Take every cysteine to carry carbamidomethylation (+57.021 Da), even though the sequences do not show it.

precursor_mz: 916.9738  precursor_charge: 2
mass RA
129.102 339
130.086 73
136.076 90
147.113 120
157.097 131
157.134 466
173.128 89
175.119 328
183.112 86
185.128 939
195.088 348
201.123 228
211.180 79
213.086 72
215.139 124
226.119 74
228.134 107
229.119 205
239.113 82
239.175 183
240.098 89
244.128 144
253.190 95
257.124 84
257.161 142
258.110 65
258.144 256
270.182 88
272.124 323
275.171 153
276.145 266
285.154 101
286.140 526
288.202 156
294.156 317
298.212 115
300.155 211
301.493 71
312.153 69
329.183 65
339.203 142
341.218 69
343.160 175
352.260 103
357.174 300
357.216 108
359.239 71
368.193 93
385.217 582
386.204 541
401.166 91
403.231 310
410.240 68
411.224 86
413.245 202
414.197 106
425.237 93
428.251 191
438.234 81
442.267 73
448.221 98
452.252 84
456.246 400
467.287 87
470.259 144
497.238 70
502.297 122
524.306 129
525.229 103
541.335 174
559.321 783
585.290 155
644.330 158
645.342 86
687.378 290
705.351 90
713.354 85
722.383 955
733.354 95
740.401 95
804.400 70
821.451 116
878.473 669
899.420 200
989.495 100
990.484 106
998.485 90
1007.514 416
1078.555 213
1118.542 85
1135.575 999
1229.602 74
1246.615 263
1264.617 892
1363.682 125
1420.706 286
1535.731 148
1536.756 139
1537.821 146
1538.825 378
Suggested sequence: LALDGVEGAEGVYGVQQK [0.99]
Modifications: none; Precursor neutral mass: 1831.933 Da; Order taken from the database: L1-A2
Identified fragments: 147.113 = y1, 275.171 = y2, 403.231 = y3, 502.297 = y4, 559.321 = y5, 722.383 = y6, 821.451 = y7, 878.473 = y8, 1007.514 = y9, 1078.555 = y10, 1135.575 = y11, 1264.617 = y12, 1363.682 = y13, 1420.706 = y14, 1535.731 = y15, 185.128 = b2, 298.212 = b3, 470.259 = b5, 129.102 = y1-H2O, 130.086 = y1-NH3, 257.161 = y2-H2O, 258.144 = y2-NH3, 385.217 = y3-H2O, 386.204 = y3-NH3, 705.351 = y6-NH3, 990.484 = y9-NH3, 1118.542 = y11-NH3, 1246.615 = y12-H2O, 452.252 = b5-H2O, 157.134 = a2, 442.267 = a5, 157.097 = int(GV), 201.123 = int(LD-CO), 228.134 = int(VQ), 229.119 = int(LD), 240.098 = int(EGA-H2O), 257.124 = int(QQ), 258.110 = int(EGA), 272.124 = int(DGV), 285.154 = int(GVQ), 286.140 = int(LDG), 300.155 = int(ALD), 343.160 = int(GVEG), 357.174 = int(ALDG), 401.166 = int(DGVE), 448.221 = int(YGVQ), 136.076 = imm(Y)

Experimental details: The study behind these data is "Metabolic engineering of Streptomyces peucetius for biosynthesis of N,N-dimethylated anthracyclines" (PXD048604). Taxon: Streptomyces peucetius subsp. caesius. The digestion used trypsin. The mass spectrometer used was Q Exactive HF, with HCD as the fragmentation method.